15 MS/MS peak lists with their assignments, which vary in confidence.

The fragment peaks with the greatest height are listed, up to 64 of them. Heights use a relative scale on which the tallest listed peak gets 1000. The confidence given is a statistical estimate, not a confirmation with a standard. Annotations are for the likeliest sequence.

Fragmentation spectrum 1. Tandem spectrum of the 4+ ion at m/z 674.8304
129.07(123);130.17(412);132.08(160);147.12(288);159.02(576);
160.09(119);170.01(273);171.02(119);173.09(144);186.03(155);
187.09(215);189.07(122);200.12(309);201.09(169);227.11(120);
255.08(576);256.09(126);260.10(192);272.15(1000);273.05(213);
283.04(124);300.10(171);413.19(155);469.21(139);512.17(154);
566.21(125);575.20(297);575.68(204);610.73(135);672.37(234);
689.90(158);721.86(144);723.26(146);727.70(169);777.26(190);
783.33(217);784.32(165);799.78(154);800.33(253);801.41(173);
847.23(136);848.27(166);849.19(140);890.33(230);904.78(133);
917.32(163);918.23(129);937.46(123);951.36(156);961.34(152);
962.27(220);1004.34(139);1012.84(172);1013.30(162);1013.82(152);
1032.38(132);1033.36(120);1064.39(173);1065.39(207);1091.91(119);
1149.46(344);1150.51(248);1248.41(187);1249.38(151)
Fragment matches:
272.15	a2
159.02	imm W
1149.46	y10
575.20	y10++
147.12	y1
800.33	y7
1150.51	y10 M+1
672.37	y6
783.33	y7-NH3
187.09	y3++
260.10	y2
1012.84	b17++
300.10	b2
469.21	y8++
610.73	y11++
1032.38	b18-H2O++
937.46	y8
129.07	y1-H2O
Possible peptides:
1. WLTDN(deam)GFDHEFLAPDHQGIEIIK - 0.90
Precursor error: +0.2 ppm | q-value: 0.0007 | Stretches of unproven order: W1-L2, T3-L12, P14-D15, G18-E20

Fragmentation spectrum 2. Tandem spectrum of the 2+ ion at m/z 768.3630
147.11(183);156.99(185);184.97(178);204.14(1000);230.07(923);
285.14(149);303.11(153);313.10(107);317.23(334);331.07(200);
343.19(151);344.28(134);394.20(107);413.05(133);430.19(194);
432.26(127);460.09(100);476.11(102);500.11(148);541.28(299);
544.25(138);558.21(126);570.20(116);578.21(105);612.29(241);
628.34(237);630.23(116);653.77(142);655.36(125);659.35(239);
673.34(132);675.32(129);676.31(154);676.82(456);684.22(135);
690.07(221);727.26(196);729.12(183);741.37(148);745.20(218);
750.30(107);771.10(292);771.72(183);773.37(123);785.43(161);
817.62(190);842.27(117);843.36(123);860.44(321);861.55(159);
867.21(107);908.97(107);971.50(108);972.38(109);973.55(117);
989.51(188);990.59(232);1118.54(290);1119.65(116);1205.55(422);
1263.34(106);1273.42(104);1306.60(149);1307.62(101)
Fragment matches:
204.14	y2
230.07	b2
1205.55	y11
317.23	y3
860.44	y8
541.28	y5-NH3
1118.54	y10
659.35	y6
745.20	b7-H2O
331.07	b3
430.19	y4
989.51	y9
147.11	y1
861.55	y8 M+1
676.31	b6
303.11	a3
1306.60	y12
653.77	y12++
558.21	y5
773.37	y7
1119.65	y10 M+1
971.50	y9-H2O
313.10	b3-H2O
1307.62	y12 M+1
Possible peptides:
1. N(deam)NTSEESNTQLIGK - 0.70
2. NN(deam)TSEESNTQLIGK - 0.30
Localization is not certain.

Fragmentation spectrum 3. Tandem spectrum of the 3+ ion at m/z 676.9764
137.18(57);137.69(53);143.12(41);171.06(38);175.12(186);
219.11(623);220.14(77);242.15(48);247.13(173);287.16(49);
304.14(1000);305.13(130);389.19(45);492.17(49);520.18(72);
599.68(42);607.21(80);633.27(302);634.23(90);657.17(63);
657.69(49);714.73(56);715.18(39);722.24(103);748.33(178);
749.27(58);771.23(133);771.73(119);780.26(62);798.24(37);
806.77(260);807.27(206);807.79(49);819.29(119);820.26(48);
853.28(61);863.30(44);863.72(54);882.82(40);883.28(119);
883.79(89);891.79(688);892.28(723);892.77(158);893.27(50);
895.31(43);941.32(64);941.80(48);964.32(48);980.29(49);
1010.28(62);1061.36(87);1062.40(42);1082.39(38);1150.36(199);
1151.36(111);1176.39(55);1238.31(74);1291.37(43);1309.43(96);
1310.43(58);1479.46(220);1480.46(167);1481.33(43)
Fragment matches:
304.14	y2 or b3
892.28	y16++
219.11	a2
633.27	y5
806.77	y14++
175.12	y1
748.33	y6
247.13	b2
771.23	y13++
819.29	y7
634.23	y5 M+1
1061.36	y9
520.18	y4
941.32	y17++
657.17	y11++
853.28	b8
749.27	y6 M+1
714.73	y12++
1176.39	y10
820.26	y7 M+1
389.19	a4
1062.40	y9 M+1
882.82	y16-H2O++
1082.39	b10
Possible peptides:
1. FVGLALDDDNQADLTDER with a sodium ion in place of a proton (+21.982 Da) (unlocalised) - 0.90

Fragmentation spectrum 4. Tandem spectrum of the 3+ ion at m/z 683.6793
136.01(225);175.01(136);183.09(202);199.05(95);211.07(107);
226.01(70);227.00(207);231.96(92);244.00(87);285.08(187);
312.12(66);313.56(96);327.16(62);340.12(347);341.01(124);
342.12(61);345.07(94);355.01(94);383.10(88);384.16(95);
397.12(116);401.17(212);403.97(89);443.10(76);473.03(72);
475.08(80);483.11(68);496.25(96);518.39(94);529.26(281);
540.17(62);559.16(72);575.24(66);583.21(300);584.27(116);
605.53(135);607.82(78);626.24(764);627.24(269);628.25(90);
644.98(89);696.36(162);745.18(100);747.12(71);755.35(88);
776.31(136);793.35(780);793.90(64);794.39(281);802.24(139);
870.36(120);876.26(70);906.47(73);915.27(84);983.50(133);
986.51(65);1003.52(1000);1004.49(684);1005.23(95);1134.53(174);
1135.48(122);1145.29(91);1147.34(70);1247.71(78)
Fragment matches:
1003.52	y9
793.35	y7
1004.49	y9 M+1
583.21	y5
1134.53	y10
696.36	y6
802.24	b7
175.01	y1
776.31	y7-NH3
1135.48	y10 M+1
584.27	y5 M+1
397.12	y7++
496.25	y4
231.96	b2
383.10	y3
915.27	b8
475.08	b4
1247.71	y11
906.47	y8
312.12	y2
986.51	y9-NH3
Possible peptides:
1. AC(cam)NETPELMPLPISLAHR - 0.99
Precursor error: -1.1 ppm | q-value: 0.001 | Stretches of unproven order: A1-C2, N3-E4, T5-E7

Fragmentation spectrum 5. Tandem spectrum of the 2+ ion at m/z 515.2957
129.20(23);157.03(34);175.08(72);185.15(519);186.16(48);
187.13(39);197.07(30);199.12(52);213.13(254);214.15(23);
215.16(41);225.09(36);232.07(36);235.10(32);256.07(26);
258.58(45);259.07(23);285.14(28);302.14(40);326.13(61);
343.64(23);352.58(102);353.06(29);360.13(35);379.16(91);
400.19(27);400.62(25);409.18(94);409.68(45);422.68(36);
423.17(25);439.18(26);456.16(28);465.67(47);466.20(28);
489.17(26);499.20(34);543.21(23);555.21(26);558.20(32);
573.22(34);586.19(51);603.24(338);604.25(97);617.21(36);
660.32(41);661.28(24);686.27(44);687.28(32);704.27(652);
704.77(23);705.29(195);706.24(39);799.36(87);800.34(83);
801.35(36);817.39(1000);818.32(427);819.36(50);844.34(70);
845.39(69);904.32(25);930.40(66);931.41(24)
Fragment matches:
817.39	y7
704.27	y6
185.15	a2
818.32	y7 M+1
603.24	y5
213.13	b2
352.58	y6++
604.25	y5 M+1
409.18	y7++ or b4-H2O
379.16	y3
799.36	y7-H2O
175.08	y1
930.40	y8
586.19	y5-NH3
686.27	y6-H2O
215.16	y2-NH3
302.14	y5++
232.07	y2
157.03	y1-H2O
499.20	y4-NH3
931.41	y8 M+1
Possible peptides:
1. VILTSHFGR - 0.99
Precursor error: +0.1 ppm | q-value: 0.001 | Stretches of unproven order: S5-H6

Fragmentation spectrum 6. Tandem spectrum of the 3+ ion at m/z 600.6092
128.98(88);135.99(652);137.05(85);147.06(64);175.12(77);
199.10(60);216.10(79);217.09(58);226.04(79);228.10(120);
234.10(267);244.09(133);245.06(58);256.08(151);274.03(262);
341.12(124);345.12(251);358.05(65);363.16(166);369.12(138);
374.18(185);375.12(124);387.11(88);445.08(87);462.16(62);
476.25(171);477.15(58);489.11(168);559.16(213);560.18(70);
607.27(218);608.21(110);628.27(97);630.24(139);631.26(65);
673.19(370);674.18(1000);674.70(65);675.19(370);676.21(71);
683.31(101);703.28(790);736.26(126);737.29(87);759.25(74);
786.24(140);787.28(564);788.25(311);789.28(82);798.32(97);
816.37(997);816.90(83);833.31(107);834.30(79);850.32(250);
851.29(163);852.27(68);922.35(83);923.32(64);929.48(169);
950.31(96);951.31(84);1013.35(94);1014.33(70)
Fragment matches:
674.18	b6
135.99	imm Y
787.28	b7
788.25	b7 M+1
234.10	y2
345.12	y3-H2O
850.32	y7
607.27	y5
559.16	b5
476.25	y4
363.16	y3
851.29	y7 M+1
369.12	b3-H2O
736.26	y6
608.21	y5 M+1
833.31	y7-NH3
950.31	b8
1013.35	y8
387.11	b3
216.10	y2-H2O
1014.33	y8 M+1
560.18	b5 M+1
147.06	y1
477.15	y4 M+1
Possible peptides:
1. TREGN(deam)DLYNEMIESK - 0.90
Precursor error: +0.8 ppm | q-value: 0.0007 | Stretches of unproven order: T1-E3, G4-N5

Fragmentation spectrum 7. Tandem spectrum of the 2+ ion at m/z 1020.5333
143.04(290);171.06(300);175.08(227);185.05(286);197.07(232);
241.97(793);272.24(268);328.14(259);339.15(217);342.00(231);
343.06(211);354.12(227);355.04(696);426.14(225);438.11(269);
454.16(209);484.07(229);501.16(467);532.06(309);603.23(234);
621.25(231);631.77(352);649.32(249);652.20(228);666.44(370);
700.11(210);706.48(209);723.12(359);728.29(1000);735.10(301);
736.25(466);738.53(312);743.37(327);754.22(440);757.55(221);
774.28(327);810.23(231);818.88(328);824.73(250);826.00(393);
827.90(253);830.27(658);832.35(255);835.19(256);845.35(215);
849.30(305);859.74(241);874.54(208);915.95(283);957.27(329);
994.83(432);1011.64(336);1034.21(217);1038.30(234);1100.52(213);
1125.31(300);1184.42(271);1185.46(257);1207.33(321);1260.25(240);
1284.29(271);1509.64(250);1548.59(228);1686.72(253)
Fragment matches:
728.29	y7
241.97	b3
355.04	b4
1011.64	prec-H2O++
957.27	y9
743.37	y14++
171.06	b2
143.04	a2
1184.42	y11
426.14	a5
700.11	y13++
454.16	b5
Possible peptides:
1. AVALVTSDVNINDPIQN(deam)GAK - 0.90
Precursor error: -0.7 ppm | Stretches of unproven order: A1-V2, D8-V9, N10-I11, N12-D13, P14-K20

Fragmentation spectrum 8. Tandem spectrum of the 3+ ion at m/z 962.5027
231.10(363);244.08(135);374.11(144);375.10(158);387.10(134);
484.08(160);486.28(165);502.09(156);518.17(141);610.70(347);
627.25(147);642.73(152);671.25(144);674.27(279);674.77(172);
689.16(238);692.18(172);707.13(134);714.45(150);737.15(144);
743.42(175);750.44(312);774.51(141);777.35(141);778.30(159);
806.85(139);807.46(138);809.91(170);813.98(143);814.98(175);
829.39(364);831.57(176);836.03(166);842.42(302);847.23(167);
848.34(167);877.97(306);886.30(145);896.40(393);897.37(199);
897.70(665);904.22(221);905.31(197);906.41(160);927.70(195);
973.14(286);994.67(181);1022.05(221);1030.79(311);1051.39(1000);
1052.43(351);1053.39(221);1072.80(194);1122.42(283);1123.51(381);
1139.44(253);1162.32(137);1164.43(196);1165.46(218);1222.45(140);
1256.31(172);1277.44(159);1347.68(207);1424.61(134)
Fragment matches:
1051.39	y10
896.40	b8
1052.43	y10 M+1
610.70	b11++
1122.42	b10 or y20++
674.27	b12++
689.16	y6
904.22	y9
897.37	b8 M+1
1164.43	y11
847.23	y8
1277.44	y12
886.30	y9-H2O
671.25	y6-H2O
1424.61	y13
Possible peptides:
1. VGLQQDRVPEPQIM(ox)IIFGASGDLTQR isolated at M+1 - 0.50
2. VGLQQDRVPEPQIM(ox)IIFGASGDLTQ(deam)R - 0.20
3. VGLQQ(deam)DRVPEPQIM(ox)IIFGASGDLTQR - 0.05
4. VGLQ(deam)QDRVPEPQIM(ox)IIFGASGDLTQR - 0.05

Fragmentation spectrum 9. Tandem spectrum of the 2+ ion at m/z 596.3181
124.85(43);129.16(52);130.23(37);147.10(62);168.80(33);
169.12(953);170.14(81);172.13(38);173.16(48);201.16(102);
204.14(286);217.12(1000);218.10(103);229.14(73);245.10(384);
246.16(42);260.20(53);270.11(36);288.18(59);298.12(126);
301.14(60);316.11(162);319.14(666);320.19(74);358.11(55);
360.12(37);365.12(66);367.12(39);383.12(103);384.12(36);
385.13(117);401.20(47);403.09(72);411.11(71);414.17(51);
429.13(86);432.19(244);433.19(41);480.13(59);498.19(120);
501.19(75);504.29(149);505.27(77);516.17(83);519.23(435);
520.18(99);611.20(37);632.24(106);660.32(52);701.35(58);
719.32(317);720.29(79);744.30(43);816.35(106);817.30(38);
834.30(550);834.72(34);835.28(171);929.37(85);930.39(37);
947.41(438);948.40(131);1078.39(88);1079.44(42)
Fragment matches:
217.12	a2
319.14	y3
834.30	y8
947.41	y9
519.23	y5
245.10	b2
719.32	y7
204.14	y2
432.19	y4
948.40	y9 M+1
632.24	y6
816.35	y8-H2O
520.18	y5 M+1
1078.39	y10
929.37	y9-H2O
720.29	y7 M+1
501.19	y5-H2O
147.10	y1
301.14	y3-H2O
701.35	y7-H2O
358.11	b3
260.20	y5++
414.17	y4-H2O
1079.44	y10 M+1
433.19	y4 M+1
360.12	y7++
Possible peptides:
1. LMIDSISLN(deam)GK - 0.99
Precursor error: -0.0 ppm | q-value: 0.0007 | Stretches of unproven order: none

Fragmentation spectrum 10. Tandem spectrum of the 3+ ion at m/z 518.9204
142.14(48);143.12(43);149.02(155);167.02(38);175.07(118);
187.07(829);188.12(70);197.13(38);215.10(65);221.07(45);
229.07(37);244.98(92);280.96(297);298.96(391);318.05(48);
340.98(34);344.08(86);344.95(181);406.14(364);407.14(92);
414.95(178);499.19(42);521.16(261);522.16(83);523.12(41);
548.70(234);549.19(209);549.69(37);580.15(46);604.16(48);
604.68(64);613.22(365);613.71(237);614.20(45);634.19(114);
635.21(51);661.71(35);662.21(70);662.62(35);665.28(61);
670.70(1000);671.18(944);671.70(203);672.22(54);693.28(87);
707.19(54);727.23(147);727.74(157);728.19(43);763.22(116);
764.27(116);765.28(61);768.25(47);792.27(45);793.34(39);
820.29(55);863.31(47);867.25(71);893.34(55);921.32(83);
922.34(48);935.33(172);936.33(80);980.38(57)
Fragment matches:
670.70	y11++
187.07	a2
613.22	y10++
406.14	y3
521.16	y4
727.74	y12++
175.07	y1
763.22	y6
634.19	y5
407.14	y3 M+1
693.28	b6
522.16	y4 M+1
921.32	b8
215.10	b2
635.21	y5 M+1
922.34	b8 M+1
580.15	b5
792.27	b7
197.13	b2-H2O
Possible peptides:
1. TIDEVLVEIDAC(cam)R plus a sodium ion in place of a proton (+21.982 Da), site not determined - 0.90

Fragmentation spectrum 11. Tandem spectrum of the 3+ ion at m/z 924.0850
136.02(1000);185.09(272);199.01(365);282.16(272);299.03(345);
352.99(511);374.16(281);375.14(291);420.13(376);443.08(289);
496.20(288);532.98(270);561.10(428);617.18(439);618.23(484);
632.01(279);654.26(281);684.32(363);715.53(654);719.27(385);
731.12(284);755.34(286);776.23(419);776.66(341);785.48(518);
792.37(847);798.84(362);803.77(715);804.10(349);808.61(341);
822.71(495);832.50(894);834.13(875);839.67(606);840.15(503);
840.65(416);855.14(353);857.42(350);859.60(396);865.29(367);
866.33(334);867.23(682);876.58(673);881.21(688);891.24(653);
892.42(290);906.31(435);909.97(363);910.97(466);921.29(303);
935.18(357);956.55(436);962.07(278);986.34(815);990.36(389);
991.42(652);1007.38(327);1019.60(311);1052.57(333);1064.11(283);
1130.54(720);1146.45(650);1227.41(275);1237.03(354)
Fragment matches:
136.02	imm Y
891.24	y9
1146.45	y12
618.23	y6
561.10	y5
776.23	y8
990.36	y10
719.27	y7
892.42	y9 M+1
731.12	b13++
1227.41	y23++
Possible peptides:
1. LTTYSSPEESMYAYGVVDGTGGGNWK isolated at M+1 - 0.90
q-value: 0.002 | Stretches of unproven order: L1-T3, Y4-A13, G15-V16, G22-K26

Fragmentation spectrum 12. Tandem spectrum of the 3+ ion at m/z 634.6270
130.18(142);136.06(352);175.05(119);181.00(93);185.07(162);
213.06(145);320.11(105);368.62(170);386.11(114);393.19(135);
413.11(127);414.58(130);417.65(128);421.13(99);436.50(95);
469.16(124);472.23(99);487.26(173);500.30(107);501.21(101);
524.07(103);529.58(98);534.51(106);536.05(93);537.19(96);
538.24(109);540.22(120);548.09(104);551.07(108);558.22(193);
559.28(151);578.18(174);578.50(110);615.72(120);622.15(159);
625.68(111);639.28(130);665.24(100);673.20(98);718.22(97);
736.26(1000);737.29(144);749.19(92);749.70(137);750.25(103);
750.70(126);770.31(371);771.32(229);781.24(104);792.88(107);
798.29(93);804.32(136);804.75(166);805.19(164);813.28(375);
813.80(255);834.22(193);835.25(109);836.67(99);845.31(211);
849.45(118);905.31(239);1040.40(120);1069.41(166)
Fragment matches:
136.06	imm Y
905.31	b8
845.31	y15++
834.22	y8 or b7
185.07	a2
622.15	y6
213.06	b2
393.19	y3
175.05	y1
551.07	y5
534.51	y10++ or b9++
781.24	y14++
Possible peptides:
1. LVQNLDEAYPDATGAM(ox)R, carrying a sodium ion in place of a proton (+21.982 Da) at an undetermined site - 0.90

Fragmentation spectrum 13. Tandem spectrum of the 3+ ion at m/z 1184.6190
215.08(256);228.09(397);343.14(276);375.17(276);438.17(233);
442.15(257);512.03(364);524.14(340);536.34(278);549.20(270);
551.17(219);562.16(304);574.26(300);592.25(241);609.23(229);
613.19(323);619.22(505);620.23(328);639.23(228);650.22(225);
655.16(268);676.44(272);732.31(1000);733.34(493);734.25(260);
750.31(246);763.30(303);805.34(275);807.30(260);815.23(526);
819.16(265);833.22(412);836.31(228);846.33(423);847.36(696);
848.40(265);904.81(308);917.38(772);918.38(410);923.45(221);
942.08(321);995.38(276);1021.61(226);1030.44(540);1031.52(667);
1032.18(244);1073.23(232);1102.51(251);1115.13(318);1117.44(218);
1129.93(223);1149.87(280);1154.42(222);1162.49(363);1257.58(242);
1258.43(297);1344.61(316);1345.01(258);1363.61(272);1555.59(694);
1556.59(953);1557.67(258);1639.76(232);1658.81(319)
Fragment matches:
732.31	y7
917.38	y9
1555.59	y15
1031.52	b10
1030.44	y10
619.22	y6
733.34	y7 M+1
846.33	y8
833.22	b8
918.38	y9 M+1
1344.61	y13
562.16	y5
805.34	a8
215.08	a2
1257.58	y12
1639.76	y16-NH3 or a16
Possible peptides:
1. EISPTGFTPTTPDPILNLTPNSNLIANIGSVSNR isolated at M+1 - 0.90
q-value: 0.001 | Stretches of unproven order: E1-T8, P9-T10, T11-T19, P20-N21, N23-L24, S30-R34

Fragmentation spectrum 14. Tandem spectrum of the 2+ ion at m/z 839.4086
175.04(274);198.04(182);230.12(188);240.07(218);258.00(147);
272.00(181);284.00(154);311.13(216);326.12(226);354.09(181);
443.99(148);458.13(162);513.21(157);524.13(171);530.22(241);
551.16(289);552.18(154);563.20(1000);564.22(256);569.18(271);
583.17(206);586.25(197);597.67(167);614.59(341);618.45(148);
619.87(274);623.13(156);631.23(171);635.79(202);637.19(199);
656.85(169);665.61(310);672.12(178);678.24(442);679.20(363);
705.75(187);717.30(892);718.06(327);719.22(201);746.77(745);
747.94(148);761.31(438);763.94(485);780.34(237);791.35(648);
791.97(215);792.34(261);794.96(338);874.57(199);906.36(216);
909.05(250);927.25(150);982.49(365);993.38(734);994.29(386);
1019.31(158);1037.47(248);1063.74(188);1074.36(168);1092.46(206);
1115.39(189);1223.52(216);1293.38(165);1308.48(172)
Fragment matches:
563.20	y5
993.38	y9
791.35	y7
678.24	y6
994.29	y9 M+1
982.49	b9-H2O
175.04	y1
569.18	b5-NH3
564.22	y5 M+1
240.07	b2-H2O
906.36	y8
1092.46	y10
586.25	b5
1115.39	b10
230.12	a2
354.09	b3-NH3
258.00	b2
Possible peptides:
1. QEINTVSDLN(deam)GLSMR - 0.95
Precursor error: -0.8 ppm | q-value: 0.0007 | Stretches of unproven order: Q1-E2, I3-T5, G11-M14

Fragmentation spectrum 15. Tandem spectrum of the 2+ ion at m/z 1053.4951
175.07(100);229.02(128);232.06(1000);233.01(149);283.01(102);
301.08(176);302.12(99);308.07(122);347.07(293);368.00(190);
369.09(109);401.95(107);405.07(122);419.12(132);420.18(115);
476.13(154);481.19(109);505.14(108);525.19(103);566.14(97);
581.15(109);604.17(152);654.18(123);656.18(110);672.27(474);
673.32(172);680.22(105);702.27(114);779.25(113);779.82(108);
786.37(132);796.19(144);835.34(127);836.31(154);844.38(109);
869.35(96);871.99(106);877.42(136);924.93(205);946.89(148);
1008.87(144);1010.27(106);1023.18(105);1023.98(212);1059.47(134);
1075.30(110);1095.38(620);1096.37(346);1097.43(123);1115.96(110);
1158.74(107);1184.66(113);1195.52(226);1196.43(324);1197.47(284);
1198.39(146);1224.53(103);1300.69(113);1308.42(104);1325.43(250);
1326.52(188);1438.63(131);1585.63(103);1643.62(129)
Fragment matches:
232.06	y2
1095.38	y9
672.27	y6
1096.37	y9 M+1
1196.43	y10
347.07	y3
1197.47	y10 M+1
1325.43	y11
1326.52	y11 M+1
301.08	b3
673.32	y6 M+1
476.13	y4
946.89	y16++
1438.63	y12
835.34	y7
654.18	y6-H2O or y11-H2O++
1585.63	y13
283.01	b3-H2O
175.07	y1
Possible peptides:
1. VNSYGFIETPYYPVEN(deam)GR - 0.99
Precursor error: +0.7 ppm | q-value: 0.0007 | Stretches of unproven order: V1-N2, Y4-G5, P10-Y11, P13-V14

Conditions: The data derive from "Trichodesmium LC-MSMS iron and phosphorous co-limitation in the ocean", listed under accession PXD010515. In terms of species, the sample is from Trichodesmium erythraeum IMS101. Sample details: strain: IMS101. Digestion protease: trypsin. MS/MS acquired on Orbitrap Fusion. Fragment m/z values are accurate only to about 0.5.